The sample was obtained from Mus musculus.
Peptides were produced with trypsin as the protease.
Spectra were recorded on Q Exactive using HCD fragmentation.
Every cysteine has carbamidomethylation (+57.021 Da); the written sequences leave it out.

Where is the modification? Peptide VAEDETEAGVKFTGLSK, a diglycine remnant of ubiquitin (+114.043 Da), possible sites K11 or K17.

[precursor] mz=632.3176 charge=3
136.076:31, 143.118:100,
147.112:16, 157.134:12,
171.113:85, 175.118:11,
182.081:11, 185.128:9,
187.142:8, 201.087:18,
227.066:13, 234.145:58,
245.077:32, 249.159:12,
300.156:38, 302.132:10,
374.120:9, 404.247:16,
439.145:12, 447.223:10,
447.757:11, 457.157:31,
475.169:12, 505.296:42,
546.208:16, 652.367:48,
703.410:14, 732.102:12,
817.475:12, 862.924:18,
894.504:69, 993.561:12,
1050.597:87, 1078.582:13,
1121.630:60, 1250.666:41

Compatible with y2 at 234.145, y5 at 505.296 and y6 at 652.367: K11. Not compatible: K17. Localized to K11: VAEDETEAGVK(gg)FTGLSK.

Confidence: 99%
Peaks accounted for: 143.118 is a2; 147.112 is y1; 171.113 is b2; 201.087 is int AE; 227.066 is int ED-H2O; 234.145 is y2; 245.077 is int ED; 300.156 is b3; 302.132 is int TEA; 374.120 is int EDE; 404.247 is y4; 447.757 is y7++; 475.169 is int EDET; 505.296 is y5; 652.367 is y6; 862.924 is y15++; 894.504 is y7; 993.561 is y8; 1050.597 is y9; 1121.630 is y10; 1250.666 is y11